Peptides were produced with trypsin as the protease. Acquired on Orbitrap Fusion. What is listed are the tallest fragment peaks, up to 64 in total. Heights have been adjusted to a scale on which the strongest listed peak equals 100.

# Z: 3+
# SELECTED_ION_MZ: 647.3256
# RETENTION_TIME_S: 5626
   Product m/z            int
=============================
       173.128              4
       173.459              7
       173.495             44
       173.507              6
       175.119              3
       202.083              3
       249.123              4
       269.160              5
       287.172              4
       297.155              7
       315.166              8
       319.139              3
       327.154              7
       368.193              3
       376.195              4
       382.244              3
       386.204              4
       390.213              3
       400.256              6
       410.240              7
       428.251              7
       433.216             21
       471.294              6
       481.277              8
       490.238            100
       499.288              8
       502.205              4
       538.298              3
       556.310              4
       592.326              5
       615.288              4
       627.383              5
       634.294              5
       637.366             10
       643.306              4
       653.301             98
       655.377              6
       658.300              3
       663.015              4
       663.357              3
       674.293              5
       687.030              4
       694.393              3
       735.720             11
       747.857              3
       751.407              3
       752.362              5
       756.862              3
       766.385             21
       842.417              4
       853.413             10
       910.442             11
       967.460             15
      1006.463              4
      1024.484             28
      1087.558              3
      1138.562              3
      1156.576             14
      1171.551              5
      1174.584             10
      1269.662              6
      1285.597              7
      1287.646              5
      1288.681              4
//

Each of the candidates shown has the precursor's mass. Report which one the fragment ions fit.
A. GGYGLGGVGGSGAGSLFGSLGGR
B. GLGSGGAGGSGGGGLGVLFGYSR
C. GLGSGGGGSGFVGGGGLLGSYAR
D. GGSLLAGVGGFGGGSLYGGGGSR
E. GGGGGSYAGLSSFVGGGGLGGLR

Result: D, GGSLLAGVGGFGGGSLYGGGGSR.

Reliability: 99%
Peak labels:
  175.12 y1
  202.08 b3
  287.17 a4
  297.16 b4-H2O
  315.17 b4
  319.14 GGFG internal
  327.15 y7²⁺
  376.20 y4
  400.26 a5
  410.24 b5-H2O
  428.25 b5
  433.22 y5
  471.29 a6
  481.28 b6-H2O
  490.24 y6
  499.29 b6
  538.30 b7-H2O
  556.31 b7
  627.38 a8
  634.29 y15-H2O²⁺
  637.37 b8-H2O
  643.31 y15²⁺
  653.30 y7
  655.38 b8
  694.39 b9-H2O
  747.86 y18-H2O²⁺
  751.41 b10-H2O
  756.86 y18²⁺
  766.39 y8
  853.41 y9
  910.44 y10
  967.46 y11
  1006.46 y12-H2O
  1024.48 y12
  1087.56 b14
  1156.58 b15-H2O
  1171.55 y13
  1174.58 b15
  1269.66 b16-H2O
  1285.60 y15